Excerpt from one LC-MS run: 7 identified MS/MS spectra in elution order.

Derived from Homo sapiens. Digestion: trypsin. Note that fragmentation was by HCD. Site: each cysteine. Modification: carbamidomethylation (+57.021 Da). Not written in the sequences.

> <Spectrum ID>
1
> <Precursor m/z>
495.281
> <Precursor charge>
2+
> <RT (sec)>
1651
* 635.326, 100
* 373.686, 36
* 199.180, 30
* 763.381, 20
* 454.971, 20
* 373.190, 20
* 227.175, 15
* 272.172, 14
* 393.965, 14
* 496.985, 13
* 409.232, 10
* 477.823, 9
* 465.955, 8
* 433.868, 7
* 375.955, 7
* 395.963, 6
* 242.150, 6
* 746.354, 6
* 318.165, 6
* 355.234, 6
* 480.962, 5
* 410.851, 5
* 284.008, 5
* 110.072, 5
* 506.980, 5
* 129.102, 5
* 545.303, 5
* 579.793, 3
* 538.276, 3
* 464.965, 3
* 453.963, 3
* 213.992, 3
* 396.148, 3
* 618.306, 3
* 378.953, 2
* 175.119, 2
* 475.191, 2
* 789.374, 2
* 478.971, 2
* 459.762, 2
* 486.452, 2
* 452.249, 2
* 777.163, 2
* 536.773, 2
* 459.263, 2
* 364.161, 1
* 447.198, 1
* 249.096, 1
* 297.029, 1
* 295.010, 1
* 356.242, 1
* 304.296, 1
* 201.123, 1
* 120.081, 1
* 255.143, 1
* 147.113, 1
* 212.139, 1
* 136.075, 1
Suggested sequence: LLQPEHPR
Estimated probability: 99%
From protein: PR domain zinc finger protein 1 (PRDM1, O75626); Order taken from the database: none
Peaks accounted for:
175.119  y1+
272.172  y2+
409.232  y3+
538.276  y4+
635.326  y5+
318.165  y5++
763.381  y6+
227.175  b2+
355.234  b3+
255.143  y2-NH3+
746.354  y6-NH3+
373.190  y6-H2O++
373.686  y6-NH3++
199.180  a2+
242.150  internal LQ
364.161  internal PEH
110.072  imm(H)

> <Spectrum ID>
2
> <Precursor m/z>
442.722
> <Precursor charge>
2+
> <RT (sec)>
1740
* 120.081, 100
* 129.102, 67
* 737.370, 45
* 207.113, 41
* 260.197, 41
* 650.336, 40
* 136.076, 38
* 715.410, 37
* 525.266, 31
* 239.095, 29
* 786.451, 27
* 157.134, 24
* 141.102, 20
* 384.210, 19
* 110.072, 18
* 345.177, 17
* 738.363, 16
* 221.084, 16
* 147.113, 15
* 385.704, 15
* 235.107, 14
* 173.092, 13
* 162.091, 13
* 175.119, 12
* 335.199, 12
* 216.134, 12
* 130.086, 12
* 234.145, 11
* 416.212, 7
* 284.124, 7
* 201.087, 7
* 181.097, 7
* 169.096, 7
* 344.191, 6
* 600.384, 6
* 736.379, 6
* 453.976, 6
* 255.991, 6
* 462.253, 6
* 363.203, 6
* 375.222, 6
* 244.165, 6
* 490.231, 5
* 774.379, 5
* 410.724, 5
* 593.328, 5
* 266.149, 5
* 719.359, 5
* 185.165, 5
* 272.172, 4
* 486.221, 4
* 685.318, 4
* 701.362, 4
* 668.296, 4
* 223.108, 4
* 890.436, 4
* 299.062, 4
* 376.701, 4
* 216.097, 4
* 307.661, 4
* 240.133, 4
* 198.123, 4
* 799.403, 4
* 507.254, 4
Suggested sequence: FSSTSN[+0.9840]LK
Estimated probability: 99%
From protein: PR domain zinc finger protein 1 (PRDM1, O75626); Order taken from the database: S3-T4
Peaks accounted for:
147.113  y1+
260.197  y2+
375.222  y3+
462.253  y4+
650.336  y6+
737.370  y7+
235.107  b2+
129.102  y1-H2O+
130.086  y1-NH3+
719.359  y7-H2O+
207.113  a2+
120.081  imm(F)

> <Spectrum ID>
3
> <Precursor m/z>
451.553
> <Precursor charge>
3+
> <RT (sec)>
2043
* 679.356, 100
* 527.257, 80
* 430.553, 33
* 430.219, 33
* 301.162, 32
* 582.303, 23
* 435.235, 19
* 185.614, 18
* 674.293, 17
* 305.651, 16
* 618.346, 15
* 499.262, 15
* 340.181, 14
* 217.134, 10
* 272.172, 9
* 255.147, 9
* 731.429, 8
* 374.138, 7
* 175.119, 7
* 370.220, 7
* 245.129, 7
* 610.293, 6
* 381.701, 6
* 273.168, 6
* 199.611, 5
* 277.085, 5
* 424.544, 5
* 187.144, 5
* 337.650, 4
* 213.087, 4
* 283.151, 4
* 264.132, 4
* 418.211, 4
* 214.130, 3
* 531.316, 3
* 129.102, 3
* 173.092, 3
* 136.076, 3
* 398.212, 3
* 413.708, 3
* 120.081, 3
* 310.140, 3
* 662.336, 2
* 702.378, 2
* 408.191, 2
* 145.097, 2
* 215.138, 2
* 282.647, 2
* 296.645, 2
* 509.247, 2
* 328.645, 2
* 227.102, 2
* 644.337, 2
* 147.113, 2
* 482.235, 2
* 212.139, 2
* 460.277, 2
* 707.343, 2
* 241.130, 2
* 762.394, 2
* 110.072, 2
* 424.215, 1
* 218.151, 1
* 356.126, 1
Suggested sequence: RGSPEM[+15.9949]PFYPR
Estimated probability: 99%
From protein: PR domain zinc finger protein 1 (PRDM1, O75626); Order taken from the database: R1-G2
Peaks accounted for:
175.119  y1+
272.172  y2+
435.235  y3+
582.303  y4+
679.356  y5+
340.181  y5++
214.130  b2+
301.162  b3+
398.212  b4+
199.611  b4++
527.257  b5+
264.132  b5++
674.293  b6+
337.650  b6++
255.147  y2-NH3+
418.211  y3-NH3+
662.336  y5-NH3+
762.394  y6-CH4SO+
283.151  b3-H2O+
509.247  b5-H2O+
610.293  b6-CH4SO+
328.645  b6-H2O++
707.343  b7-CH4SO+
273.168  a3+
370.220  a4+
499.262  a5+
430.219  prec-CH4SO+++
217.134  internal PF-CO
227.102  internal PE
245.129  internal PF
277.085  internal EM[+15.9949]
356.126  internal PEM[+15.9949]-H2O
374.138  internal PEM[+15.9949]
408.191  internal PFY
120.081  imm(F)
136.076  imm(Y)
430.553  prec-CH4SO+++ iso1

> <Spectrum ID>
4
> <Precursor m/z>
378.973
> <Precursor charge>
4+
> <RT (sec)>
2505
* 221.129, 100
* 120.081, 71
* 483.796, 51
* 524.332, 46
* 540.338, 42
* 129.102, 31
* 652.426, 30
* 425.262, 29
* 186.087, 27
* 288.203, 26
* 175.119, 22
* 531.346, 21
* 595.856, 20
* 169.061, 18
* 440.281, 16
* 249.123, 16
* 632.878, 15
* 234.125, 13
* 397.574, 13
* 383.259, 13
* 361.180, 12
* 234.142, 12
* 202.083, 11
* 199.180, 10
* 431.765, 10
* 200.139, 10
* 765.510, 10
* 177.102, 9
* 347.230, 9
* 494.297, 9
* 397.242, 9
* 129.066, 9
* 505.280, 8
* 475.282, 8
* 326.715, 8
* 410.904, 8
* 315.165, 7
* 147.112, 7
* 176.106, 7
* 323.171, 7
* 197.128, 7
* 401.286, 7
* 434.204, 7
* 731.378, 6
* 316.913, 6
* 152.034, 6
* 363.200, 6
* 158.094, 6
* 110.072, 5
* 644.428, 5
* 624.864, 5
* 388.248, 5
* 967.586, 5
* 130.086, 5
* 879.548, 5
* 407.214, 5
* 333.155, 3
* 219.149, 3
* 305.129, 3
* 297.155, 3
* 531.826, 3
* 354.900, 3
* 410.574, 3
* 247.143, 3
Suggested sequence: TFGQLSNLKVHLR
Estimated probability: 99%
From protein: PR domain zinc finger protein 1 (PRDM1, O75626); Order taken from the database: T1-F2, G3-Q4
Peaks accounted for:
175.119  y1+
288.203  y2+
425.262  y3+
524.332  y4+
652.426  y5+
326.715  y5++
765.510  y6+
383.259  y6++
879.548  y7+
440.281  y7++
483.796  y8++
540.338  y9++
632.878  y11++
249.123  b2+
434.204  b4+
158.094  y1-NH3+
431.765  y7-NH3++
475.282  y8-NH3++
531.826  y9-NH3++
595.856  y10-NH3++
221.129  a2+
186.087  internal GQ
202.083  internal SN
297.155  internal LSN-H2O
315.165  internal LSN
333.155  internal FGQ
110.072  imm(H)
120.081  imm(F)

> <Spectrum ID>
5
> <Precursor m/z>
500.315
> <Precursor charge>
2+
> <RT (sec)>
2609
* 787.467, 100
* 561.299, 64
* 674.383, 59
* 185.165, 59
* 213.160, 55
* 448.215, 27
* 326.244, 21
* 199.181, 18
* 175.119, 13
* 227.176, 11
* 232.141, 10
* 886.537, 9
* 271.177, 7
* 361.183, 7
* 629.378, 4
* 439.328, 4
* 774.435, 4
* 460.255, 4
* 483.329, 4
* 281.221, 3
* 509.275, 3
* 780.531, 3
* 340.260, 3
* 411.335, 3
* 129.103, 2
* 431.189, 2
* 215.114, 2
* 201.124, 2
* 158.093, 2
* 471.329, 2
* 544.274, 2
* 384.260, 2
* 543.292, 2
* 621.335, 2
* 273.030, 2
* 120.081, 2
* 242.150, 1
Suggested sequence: IVIILSEGR
Estimated probability: 99%
From protein: Fanconi anemia group M protein (FANCM, Q8IYD8); Order taken from the database: none
Peaks accounted for:
175.119  y1+
232.141  y2+
361.183  y3+
448.215  y4+
561.299  y5+
674.383  y6+
787.467  y7+
886.537  y8+
213.160  b2+
326.244  b3+
439.328  b4+
158.093  y1-NH3+
215.114  y2-NH3+
431.189  y4-NH3+
543.292  y5-H2O+
544.274  y5-NH3+
185.165  a2+
411.335  a4+
199.181  internal II-CO
201.124  internal LS
227.176  internal II
340.260  internal IIL

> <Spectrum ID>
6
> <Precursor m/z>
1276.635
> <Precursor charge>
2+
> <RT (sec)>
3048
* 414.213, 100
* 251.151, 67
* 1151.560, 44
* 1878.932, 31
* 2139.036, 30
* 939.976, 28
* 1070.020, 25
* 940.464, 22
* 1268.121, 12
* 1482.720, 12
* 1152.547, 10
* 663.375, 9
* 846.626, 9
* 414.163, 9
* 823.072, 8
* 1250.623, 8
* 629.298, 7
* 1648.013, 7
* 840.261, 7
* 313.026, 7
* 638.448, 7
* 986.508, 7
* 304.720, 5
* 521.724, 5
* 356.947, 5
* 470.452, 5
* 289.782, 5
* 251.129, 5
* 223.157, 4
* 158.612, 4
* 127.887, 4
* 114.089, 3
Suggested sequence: LHYPYPGELTMMNLTQTQSSLK
Estimated probability: 90%
From protein: PR domain zinc finger protein 1 (PRDM1, O75626); Order taken from the database: L1-H2, P4-Y5, P6-L9, T10-M11, M12-Q16, T17-K22
Peaks accounted for:
663.375  y6+
1250.623  y11+
1482.720  y13+
1878.932  y17+
939.976  y17++
2139.036  y19+
1070.020  y19++
1151.560  y20++
251.151  b2+
414.213  b3+
223.157  a2+
1268.121  prec-NH3++
629.298  internal PGELTM

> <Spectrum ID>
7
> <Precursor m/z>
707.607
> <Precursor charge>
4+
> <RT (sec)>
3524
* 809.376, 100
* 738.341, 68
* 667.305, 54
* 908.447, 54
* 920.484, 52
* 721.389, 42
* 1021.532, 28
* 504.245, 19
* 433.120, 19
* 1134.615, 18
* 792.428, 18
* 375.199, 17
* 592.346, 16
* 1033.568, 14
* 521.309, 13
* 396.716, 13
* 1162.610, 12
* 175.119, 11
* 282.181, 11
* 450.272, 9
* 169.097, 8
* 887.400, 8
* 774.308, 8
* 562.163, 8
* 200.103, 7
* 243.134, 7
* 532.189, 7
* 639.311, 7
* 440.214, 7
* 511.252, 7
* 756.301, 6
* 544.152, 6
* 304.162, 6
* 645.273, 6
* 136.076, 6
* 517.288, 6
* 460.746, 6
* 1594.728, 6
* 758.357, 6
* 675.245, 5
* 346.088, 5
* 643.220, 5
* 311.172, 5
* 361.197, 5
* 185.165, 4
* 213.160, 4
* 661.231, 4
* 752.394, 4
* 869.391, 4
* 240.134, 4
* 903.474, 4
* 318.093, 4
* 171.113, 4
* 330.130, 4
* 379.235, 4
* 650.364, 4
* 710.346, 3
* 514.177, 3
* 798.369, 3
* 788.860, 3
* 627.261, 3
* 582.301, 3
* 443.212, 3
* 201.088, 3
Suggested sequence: APLPAAAEAQLESDDDVLLVAAYEAER
Estimated probability: 98%
From protein: Fanconi anemia group M protein (FANCM, Q8IYD8); Order taken from the database: A1-P2, S13-D16
Peaks accounted for:
175.119  y1+
304.162  y2+
375.199  y3+
504.245  y4+
667.305  y5+
738.341  y6+
809.376  y7+
908.447  y8+
1021.532  y9+
1134.615  y10+
169.097  b2+
282.181  b3+
379.235  b4+
450.272  b5+
521.309  b6+
592.346  b7+
721.389  b8+
792.428  b9+
920.484  b10+
1033.568  b11+
1162.610  b12+
1594.728  b16+
171.113  internal VA
185.165  internal VL-CO
200.103  internal AQ
201.088  internal AE
213.160  internal VL
240.134  internal PAA
243.134  internal LE
311.172  internal PAAA
318.093  internal SDD
330.130  internal DDV
346.088  internal DDD
433.120  internal SDDD
440.214  internal PAAAE
443.212  internal DDVL
511.252  internal PAAAEA
136.076  imm(Y)